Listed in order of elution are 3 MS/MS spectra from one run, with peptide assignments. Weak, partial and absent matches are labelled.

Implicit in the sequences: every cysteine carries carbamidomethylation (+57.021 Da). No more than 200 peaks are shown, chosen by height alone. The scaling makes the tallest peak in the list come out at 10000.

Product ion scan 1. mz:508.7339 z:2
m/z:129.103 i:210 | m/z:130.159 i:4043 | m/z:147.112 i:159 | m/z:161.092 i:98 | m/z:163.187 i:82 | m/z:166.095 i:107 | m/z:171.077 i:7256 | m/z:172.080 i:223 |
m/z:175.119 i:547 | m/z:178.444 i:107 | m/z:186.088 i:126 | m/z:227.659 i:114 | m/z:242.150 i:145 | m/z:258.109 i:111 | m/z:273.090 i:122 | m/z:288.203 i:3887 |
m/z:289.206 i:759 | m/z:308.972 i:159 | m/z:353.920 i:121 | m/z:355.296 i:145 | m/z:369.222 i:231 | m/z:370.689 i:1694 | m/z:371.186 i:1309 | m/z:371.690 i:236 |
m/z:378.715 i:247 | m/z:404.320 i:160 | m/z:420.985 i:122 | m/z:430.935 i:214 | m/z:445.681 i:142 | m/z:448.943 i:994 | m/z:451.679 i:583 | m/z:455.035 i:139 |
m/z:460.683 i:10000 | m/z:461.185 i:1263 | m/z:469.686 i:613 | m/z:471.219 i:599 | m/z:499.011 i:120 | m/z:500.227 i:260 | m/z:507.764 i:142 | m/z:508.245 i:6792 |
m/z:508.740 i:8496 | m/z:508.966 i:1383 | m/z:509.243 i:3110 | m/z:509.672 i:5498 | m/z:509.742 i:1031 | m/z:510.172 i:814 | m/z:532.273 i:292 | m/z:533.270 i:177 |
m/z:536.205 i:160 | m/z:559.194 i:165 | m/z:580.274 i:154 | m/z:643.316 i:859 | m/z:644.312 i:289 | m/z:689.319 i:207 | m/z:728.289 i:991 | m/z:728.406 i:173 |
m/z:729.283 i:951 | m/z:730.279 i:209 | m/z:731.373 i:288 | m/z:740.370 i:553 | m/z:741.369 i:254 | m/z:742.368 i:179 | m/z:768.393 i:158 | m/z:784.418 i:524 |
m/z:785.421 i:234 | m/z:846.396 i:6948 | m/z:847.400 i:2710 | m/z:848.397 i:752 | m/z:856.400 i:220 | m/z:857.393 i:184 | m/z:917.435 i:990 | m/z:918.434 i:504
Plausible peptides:
1. [+42.0106]-GADAQEDLR - 98%
Peak identities: 508.740 [p++], 171.077 [b2+], 846.396 [y7+], 288.203 [y2+], 509.243 [p++ M+1], 847.400 [y7+ M+1], 509.742 [p++ M+2], 917.435 [y8+], 289.206 [y2+ M+1], 848.397 [y7+ M+2], 175.119 [y1+], 918.434 [y8+ M+1], 532.273 [y4+], 731.373 [y6+], 500.227 [p-NH3++], 172.080 [b2+ M+1], 258.109 [a3+]

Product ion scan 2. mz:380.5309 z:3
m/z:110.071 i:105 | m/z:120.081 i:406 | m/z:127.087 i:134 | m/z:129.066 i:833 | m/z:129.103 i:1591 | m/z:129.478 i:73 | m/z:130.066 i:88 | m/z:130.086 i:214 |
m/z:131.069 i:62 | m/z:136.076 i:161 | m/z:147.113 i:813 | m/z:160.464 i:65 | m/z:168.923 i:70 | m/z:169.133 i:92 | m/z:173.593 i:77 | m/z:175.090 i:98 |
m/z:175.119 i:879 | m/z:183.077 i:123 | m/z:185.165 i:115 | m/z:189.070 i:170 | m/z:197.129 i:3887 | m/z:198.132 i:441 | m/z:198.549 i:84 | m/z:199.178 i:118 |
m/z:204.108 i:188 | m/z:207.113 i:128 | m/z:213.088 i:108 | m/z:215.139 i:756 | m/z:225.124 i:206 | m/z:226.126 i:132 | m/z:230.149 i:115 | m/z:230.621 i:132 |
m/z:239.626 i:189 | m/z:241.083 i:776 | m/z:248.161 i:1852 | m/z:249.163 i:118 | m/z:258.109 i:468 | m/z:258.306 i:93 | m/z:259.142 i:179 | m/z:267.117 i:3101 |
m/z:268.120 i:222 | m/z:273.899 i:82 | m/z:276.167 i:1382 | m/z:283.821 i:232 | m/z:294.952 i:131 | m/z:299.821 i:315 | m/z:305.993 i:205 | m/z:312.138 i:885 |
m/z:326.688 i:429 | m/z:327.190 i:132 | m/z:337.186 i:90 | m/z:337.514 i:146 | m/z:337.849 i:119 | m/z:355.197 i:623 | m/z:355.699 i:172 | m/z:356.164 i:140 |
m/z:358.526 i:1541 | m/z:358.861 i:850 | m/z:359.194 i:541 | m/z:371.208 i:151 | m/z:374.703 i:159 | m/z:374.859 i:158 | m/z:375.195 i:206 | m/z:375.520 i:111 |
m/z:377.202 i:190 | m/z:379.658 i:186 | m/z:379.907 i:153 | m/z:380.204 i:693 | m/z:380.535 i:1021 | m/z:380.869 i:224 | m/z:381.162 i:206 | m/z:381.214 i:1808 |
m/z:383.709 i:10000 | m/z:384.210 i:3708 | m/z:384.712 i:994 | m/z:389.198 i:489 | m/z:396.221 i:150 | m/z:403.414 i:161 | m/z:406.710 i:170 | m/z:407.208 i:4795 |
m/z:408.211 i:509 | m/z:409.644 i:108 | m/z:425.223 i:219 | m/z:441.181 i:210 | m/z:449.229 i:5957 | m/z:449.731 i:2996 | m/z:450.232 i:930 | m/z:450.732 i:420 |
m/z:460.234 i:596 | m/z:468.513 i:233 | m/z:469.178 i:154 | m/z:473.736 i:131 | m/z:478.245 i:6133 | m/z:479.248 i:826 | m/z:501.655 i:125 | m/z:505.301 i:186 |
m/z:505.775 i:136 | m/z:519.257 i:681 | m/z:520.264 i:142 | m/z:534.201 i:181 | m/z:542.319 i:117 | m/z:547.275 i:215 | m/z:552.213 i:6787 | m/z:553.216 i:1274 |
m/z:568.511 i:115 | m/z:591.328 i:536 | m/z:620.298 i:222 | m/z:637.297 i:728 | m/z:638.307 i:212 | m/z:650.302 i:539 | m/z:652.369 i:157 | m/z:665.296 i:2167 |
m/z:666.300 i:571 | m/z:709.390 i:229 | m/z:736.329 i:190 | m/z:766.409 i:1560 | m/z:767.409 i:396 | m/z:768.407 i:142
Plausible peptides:
1. Q[+0.9840]IMGGFKETK - 99%
Peak identities: 383.709 [y7++], 449.229 [y8++], 384.210 [y7++ M+1], 449.731 [y8++ M+1], 248.161 [y2+], 129.103 [y1-H2O+], 766.409 [y7+], 384.712 [y7++ M+2], 450.232 [y8++ M+2], 147.113 [y1+], 215.139 [a2+], 355.197 [y6++], 359.194 [y3-H2O+], 326.688 [y5++], 450.732 [y8++ M+3], 120.081 [immonium F], 767.409 [y7+ M+1], 299.821 [y8+++], 709.390 [y6+], 130.086 [y1-NH3+], 375.195 [y7-NH3++], 225.124 [b2-H2O+], 377.202 [y3+], 505.301 [y4+], 355.699 [y6++ M+1], 374.703 [y7-H2O++], 374.859 [p-NH3+++], 652.369 [y5+], 337.514 [y9+++], 768.407 [y7+ M+2], 356.164 [b3-H2O+], 505.775 [y9++], 327.190 [y5++ M+1], 337.849 [y9+++ M+1], 249.163 [y2+ M+1], 230.149 [y2-H2O+]

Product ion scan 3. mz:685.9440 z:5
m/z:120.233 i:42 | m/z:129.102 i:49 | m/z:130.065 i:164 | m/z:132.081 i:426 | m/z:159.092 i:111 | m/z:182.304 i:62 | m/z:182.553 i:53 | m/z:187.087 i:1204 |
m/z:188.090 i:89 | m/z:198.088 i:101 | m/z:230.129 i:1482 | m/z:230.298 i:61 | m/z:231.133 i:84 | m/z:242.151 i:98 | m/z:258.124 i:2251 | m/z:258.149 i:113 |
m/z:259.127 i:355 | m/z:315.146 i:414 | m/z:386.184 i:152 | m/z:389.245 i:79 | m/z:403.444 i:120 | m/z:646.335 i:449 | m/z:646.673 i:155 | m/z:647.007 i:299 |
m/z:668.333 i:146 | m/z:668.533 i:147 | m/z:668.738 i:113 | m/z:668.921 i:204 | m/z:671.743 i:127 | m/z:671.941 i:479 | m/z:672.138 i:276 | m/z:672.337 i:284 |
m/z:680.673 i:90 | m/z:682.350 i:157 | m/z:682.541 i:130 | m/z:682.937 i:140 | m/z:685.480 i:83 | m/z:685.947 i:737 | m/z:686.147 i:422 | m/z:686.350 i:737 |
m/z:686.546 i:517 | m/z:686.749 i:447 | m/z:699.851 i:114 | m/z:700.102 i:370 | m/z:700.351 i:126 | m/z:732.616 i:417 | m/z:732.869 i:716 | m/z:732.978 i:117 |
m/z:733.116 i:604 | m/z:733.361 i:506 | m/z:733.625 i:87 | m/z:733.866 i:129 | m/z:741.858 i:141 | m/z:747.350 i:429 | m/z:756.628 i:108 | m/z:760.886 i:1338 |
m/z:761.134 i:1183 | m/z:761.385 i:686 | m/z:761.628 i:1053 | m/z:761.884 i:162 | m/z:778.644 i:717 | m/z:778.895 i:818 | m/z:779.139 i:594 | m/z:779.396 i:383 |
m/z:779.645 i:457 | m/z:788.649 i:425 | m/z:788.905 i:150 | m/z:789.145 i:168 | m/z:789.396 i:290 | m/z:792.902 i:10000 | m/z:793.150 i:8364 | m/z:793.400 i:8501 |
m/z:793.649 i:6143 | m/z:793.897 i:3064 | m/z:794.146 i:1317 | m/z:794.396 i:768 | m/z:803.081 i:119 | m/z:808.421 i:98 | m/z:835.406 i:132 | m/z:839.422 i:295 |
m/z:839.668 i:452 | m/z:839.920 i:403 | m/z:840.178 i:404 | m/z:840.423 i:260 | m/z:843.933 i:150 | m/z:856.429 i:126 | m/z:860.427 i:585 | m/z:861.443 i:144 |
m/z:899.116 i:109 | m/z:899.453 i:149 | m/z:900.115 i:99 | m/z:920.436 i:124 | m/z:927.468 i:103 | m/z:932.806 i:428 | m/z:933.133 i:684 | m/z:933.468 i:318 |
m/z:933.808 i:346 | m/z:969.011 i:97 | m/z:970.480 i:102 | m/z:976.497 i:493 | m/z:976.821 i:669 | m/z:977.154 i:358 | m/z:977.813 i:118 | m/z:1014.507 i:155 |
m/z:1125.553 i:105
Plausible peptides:
1. AWGAIMTEADKVSELHQEVKN[+0.9840]NLLNEDLEK - 35%
2. AWGAIMTEADKVSELHQEVKNN[+0.9840]LLNEDLEK - 30%
3. AWGAIMTEADKVSELHQ[+0.9840]EVKNNLLNEDLEK - 25%
Too few site-determining ions to place the modification firmly.
Peak identities for the first candidate: 792.902 [b15-H2O++], 793.400 [b15-H2O++ M+1], 793.897 [b15-H2O++ M+2], 258.124 [b2+], 230.129 [a2+], 794.396 [b15-H2O++ M+3], 686.350 [p^5 M+2], 685.947 [p^5], 933.133 [y24+++ M+1], 860.427 [y7+], 686.546 [p^5 M+3], 976.497 [y25+++], 646.335 [y16+++], 747.350 [y6+], 932.806 [y24+++], 686.147 [p^5 M+1], 315.146 [b3+], 259.127 [b2+ M+1], 933.808 [y24+++ M+3], 933.468 [y24+++ M+2], 647.007 [y16+++ M+2], 682.350 [p-H2O^5], 646.673 [y16+++ M+1], 386.184 [b4+], 843.933 [y14++], 899.453 [y23+++ M+1], 835.406 [y14-NH3++], 682.541 [p-NH3^5], 258.149 [y2-H2O+], 159.092 [immonium W], 899.116 [y23+++], 242.151 [internal GAI], 969.011 [y16++], 231.133 [a2+ M+1], 389.245 [y3+], 129.102 [y1-H2O+]

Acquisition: Species: Homo sapiens. The peptides come from proteins digested with trypsin. Acquired with HCD fragmentation.